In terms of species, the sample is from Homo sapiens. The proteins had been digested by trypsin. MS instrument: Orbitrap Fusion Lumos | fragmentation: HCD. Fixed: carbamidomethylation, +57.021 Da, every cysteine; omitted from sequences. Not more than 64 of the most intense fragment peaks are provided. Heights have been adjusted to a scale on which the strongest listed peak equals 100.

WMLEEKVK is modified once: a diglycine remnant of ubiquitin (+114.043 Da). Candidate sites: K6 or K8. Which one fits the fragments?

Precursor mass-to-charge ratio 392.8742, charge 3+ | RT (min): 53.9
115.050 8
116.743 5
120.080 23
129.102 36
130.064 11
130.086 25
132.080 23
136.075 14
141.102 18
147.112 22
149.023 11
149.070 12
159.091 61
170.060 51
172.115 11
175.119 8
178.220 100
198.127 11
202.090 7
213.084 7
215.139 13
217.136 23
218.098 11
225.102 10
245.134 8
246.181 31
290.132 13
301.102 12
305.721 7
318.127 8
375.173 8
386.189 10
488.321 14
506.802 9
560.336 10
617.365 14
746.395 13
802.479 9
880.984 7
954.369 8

K6, not K8, is consistent with y1 at 147.112 and y2 at 246.181. Answer: K6 (WMLEEK[GG]VK).

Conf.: 0.99
Matched peaks:
159.091  imm. W
129.102  y1-H2O
246.181  y2
130.086  y1-NH3
147.112  y1
617.365  y4
488.321  y3
746.395  y5
290.132  a2
318.127  b2